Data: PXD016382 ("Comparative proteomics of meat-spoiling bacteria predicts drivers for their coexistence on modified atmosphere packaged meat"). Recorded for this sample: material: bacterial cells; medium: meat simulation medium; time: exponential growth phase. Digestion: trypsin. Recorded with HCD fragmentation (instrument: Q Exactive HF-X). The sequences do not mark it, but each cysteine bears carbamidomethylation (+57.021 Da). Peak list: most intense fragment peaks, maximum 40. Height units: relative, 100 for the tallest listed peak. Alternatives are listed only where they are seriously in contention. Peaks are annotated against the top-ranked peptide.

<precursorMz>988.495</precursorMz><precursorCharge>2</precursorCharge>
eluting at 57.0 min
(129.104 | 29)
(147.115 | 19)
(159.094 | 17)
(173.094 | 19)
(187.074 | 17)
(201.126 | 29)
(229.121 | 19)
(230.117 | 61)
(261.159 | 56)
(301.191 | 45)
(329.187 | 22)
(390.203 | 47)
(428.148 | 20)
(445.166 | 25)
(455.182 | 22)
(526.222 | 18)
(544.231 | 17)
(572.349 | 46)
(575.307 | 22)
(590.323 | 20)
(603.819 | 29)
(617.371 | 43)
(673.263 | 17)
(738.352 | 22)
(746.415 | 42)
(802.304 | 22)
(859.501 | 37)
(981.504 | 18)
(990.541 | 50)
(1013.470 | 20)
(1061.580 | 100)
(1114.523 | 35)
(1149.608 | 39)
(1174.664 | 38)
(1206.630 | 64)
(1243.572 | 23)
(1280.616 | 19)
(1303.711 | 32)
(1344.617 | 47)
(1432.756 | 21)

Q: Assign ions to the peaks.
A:
147.115  y1 +K
617.371  y6
746.415  y7 +E
859.501  y8 +I
990.541  y9 +M
1061.580  y10 +A
1174.664  y11 +I
1303.711  y12 +E
1432.756  y13 +E
229.121  b2 +EV
544.231  b5 +EDA
129.104  y1-H2O
455.182  b4-H2O
526.222  b5-H2O
201.126  a2
173.094  int AT
187.074  int DA
230.117  int TQ
445.166  int EDAE

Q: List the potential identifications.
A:
- EVEDAEEIAMIEGATQLK	99%

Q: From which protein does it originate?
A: UPF0298 protein RAK27_16820 (RAK27_16820, A0AAW9KDV8, Carnobacterium maltaromaticum), residues 89 to 106.

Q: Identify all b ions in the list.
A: b2 and b5.

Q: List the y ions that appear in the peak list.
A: y1, y6, y7, y8, y9, y10, y11, y12 and y13.